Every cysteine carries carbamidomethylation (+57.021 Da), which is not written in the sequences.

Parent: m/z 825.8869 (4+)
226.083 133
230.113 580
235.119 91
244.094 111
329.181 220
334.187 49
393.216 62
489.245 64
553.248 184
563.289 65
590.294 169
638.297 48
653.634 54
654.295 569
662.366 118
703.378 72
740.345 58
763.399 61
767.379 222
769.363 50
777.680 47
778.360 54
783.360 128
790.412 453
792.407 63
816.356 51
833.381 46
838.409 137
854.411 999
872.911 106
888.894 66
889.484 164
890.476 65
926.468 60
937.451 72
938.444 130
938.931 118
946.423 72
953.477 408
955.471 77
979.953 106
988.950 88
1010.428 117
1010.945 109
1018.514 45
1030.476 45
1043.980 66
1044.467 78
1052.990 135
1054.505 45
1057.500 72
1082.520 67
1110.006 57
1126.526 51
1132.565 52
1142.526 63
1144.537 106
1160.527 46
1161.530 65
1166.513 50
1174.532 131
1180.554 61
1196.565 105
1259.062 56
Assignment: TQVPHVYTMSPTKEEM(ox)TQNEVSITCM(ox)VK [85%]; or TQVPHVYTM(ox)SPTKEEMTQNEVSITCM(ox)VK [15%]
Molecular formula: C138H226N36O49S4
Calculated mass: 3299.5182 Da
Mass error: +0.1 ppm
Explained intensity: 81%
Bonds covered: 19 of 27
Fragment annotation for the first candidate:
226.083 133 internal NE-H2O
230.113 580 b2
235.119 91 internal PH
244.094 111 internal NE
329.181 220 b3
334.187 49 internal VPH
393.216 62 y3
489.245 64 y4-CH4SO
553.248 184 y4
563.289 65 b5
590.294 169 y5-CH4SO
638.297 48 unknown
653.634 54 y16^3
654.295 569 y5
662.366 118 b6
703.378 72 y6-CH4SO
740.345 58 b19^3
763.399 61 unknown
767.379 222 y6
769.363 50 unknown
777.680 47 unknown
778.360 54 unknown
783.360 128 b20^3
790.412 453 y7-CH4SO
792.407 63 unknown
816.356 51 unknown
833.381 46 unknown
838.409 137 unknown
854.411 999 y7
872.911 106 unknown
888.894 66 unknown
889.484 164 y8-CH4SO
890.476 65 y8-CH4SO+i
926.468 60 b8
937.451 72 unknown
938.444 130 b16^2
938.931 118 b16^2+i
946.423 72 unknown
953.477 408 y8
955.471 77 unknown
979.953 106 y16^2
988.950 88 b17^2
1010.428 117 unknown
1010.945 109 unknown
1018.514 45 y9-CH4SO
1030.476 45 y17^2
1043.980 66 b18-H2O^2
1044.467 78 b18-NH3^2
1052.990 135 b18^2
1054.505 45 unknown
1057.500 72 b9
1082.520 67 y9
1110.006 57 b19^2
1126.526 51 b10-H2O
1132.565 52 y10-CH4SO
1142.526 63 unknown
1144.537 106 b10
1160.527 46 unknown
1161.530 65 unknown
1166.513 50 unknown
1174.532 131 b20^2
1180.554 61 unknown
1196.565 105 y10
1259.062 56 b22-NH3^2

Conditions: The sample derives from Plasmodium berghei anka. Sample conditions: strain: ANKA; extract: immunoprecipitation (on-bead digest). Acquisition instrument: Q Exactive HF.